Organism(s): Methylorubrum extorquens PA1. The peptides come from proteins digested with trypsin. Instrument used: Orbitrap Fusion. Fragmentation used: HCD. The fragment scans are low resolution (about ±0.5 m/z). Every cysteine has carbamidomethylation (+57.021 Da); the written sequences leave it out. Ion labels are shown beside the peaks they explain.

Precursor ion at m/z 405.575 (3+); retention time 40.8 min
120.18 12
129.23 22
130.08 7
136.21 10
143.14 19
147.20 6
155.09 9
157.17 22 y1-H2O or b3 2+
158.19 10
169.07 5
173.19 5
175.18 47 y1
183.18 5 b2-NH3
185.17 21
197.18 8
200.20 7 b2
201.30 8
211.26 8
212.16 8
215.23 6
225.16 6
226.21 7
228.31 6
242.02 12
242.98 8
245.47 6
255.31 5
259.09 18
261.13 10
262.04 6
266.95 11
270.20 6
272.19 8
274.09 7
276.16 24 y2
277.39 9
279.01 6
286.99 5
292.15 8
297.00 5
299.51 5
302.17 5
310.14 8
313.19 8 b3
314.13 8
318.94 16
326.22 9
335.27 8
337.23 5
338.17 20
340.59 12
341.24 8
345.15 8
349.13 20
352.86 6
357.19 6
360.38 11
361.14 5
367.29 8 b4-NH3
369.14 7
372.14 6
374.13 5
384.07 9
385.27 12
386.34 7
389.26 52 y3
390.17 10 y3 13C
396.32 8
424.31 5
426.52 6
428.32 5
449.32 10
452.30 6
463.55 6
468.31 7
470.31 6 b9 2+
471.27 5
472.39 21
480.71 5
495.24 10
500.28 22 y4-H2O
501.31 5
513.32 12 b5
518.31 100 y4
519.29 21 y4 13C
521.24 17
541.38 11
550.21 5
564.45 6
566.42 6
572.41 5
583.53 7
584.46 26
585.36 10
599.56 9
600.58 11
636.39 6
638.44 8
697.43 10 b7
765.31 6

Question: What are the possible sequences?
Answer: AKLAEAIELTR (prob. 0.99)

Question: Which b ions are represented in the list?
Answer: b2, b3, b5, b7 and b9.

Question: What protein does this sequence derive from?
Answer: phosphoserine transaminase (BK022_21520, A0A1S1P3F0), residues 47 to 57 (shared; other genes: 1).

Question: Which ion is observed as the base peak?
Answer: That peak, m/z 518.31, is y4: the last 4 residues (ELTR), charge 1+.

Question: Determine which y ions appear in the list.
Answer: y1, y2, y3 and y4.